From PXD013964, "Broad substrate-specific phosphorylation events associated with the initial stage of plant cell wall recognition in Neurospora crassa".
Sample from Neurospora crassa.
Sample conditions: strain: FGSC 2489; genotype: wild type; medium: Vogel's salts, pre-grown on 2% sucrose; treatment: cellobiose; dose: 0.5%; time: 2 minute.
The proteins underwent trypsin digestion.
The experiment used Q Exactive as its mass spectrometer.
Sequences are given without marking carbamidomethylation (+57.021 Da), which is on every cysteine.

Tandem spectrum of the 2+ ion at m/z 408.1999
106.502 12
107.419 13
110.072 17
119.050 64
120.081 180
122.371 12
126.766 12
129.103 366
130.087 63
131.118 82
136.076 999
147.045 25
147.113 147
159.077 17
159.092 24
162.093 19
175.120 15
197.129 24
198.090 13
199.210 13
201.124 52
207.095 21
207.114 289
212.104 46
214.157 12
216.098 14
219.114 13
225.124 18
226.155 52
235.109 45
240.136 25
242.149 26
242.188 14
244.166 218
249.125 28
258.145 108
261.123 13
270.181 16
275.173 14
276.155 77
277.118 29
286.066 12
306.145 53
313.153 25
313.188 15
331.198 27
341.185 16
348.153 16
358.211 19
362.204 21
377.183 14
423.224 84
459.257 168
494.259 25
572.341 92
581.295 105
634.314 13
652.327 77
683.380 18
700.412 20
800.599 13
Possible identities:
#1 YASAFEK, probability 0.99
Molecular formula: C38H54N8O12
Calculated monoisotopic mass: 814.3861 Da
Mass error: -1.1 ppm
Protein: Elongation factor 3 (NCU07922, Q7S9Z6)
Species: Neurospora crassa
Precursor neutral mass: 814.385 Da
Order taken from the database: none
Annotation:
- F immonium, 120.081
- y1-H2O, 129.103
- y1-NH3, 130.087
- Y immonium, 136.076
- y1, 147.113
- int(AS), 159.077
- a2, 207.114
- int(AF), 219.114
- b2, 235.109
- int(FE-CO), 249.125
- y2-H2O, 258.145
- y2, 276.155
- int(FE), 277.118
- int(SAF), 306.145
- int(AFE), 348.153
- int(ASAF), 377.183
- y3, 423.224
- y4, 494.259
- y5, 581.295
- y6-H2O, 634.314
- y6, 652.327